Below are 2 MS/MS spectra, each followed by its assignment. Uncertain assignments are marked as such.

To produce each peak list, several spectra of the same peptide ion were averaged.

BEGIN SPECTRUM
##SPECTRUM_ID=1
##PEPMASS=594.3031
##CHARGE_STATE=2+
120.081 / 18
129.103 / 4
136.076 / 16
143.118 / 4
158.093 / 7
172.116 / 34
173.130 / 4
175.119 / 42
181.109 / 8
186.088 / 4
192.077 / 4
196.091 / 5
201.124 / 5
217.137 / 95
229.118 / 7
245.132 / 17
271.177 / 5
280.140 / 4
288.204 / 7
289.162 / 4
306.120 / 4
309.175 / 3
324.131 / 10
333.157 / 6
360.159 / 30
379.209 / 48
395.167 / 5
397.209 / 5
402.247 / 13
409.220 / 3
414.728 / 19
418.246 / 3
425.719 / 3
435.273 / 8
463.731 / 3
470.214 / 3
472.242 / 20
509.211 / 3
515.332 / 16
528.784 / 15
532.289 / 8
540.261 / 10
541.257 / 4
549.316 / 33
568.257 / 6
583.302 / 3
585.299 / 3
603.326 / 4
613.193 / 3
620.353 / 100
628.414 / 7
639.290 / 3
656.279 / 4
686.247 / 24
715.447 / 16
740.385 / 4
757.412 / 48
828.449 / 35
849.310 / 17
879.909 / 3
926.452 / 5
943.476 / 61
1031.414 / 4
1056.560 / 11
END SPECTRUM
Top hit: MLDAHANFLR (very high)
Peak annotations: 120.081 = imm F, 158.093 = y1-NH3, 175.119 = y1, 186.088 = internal-AN, 201.124 = internal-LD-CO, 217.137 = a2, 229.118 = internal-LD, 245.132 = b2, 271.177 = y2-NH3, 280.140 = internal-AHA, 288.204 = y2, 324.131 = internal-DAH, 333.157 = internal-ANF, 360.159 = b3, 379.209 = y6 2+, 395.167 = internal-DAHA, 414.728 = y7 2+, 418.246 = y3-NH3, 435.273 = y3, 463.731 = y8-NH3 2+, 470.214 = internal-HANF, 472.242 = y8 2+, 528.784 = y9 2+, 532.289 = y4-NH3, 540.261 = a5, 541.257 = a5 isotope, 549.316 = y4, 568.257 = b5, 585.299 = prec-H2O 2+, 603.326 = y5-NH3, 620.353 = y5, 639.290 = b6, 740.385 = y6-NH3, 757.412 = y6, 828.449 = y7, 926.452 = y8-NH3, 943.476 = y8, 1056.560 = y9

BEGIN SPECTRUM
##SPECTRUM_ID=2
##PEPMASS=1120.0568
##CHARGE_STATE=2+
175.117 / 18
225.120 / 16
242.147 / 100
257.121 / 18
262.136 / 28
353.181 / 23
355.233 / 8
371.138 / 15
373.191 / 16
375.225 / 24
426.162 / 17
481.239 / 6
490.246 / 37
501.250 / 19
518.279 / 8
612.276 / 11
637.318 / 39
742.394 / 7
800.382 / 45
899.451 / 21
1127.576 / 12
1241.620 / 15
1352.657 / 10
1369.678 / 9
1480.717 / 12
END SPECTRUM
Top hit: LQMQQLQQNN[Deamidated]IVYFDLDK (moderate); LQMQQLQQN[Deamidated]NIVYFDLDK (very low)
Too few site-determining ions to place the modification firmly.
Peak annotations, taking the likeliest candidate: 225.120 = b2-NH3, 242.147 = b2, 257.121 = internal-QQ, 262.136 = y2, 373.191 = b3, 375.225 = y3, 426.162 = internal-YFD, 490.246 = y4, 501.250 = b4, 612.276 = b5-NH3, 637.318 = y5, 742.394 = b6, 800.382 = y6, 899.451 = y7, 1127.576 = y9, 1241.620 = y10, 1352.657 = y11-NH3, 1369.678 = y11, 1480.717 = y12-NH3

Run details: Taxonomy: Escherichia coli. The fragmentation method was HCD.